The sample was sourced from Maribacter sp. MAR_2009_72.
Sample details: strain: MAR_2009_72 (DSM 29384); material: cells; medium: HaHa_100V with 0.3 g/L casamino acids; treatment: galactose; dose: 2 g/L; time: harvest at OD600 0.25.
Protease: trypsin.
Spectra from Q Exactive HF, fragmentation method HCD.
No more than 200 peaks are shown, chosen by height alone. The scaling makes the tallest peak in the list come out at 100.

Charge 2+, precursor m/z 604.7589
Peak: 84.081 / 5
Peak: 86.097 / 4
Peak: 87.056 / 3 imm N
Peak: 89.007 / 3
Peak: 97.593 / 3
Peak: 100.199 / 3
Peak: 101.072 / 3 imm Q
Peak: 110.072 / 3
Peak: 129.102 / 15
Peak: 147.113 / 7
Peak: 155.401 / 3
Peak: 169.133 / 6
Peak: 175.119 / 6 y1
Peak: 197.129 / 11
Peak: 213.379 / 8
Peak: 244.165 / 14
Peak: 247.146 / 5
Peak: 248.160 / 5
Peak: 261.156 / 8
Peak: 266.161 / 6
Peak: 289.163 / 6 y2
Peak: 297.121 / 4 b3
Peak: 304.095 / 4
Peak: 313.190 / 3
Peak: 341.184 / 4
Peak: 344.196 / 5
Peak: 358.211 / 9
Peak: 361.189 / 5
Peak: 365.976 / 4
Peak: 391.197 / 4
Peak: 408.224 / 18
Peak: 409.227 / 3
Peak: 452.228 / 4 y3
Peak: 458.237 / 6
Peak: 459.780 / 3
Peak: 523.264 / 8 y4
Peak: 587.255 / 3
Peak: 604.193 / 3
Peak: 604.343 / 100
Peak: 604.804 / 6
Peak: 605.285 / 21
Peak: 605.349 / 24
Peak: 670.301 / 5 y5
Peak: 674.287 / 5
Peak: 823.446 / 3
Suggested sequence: [Gln->pyro-Glu]-QGQNQM[Oxidation]AYNR (90%)
Mods: cyclisation to pyroglutamate on the N-terminus and oxidation on M6
Mass error: -0.6 ppm
Explained intensity: 10%
Observed mass: 1207.503 Da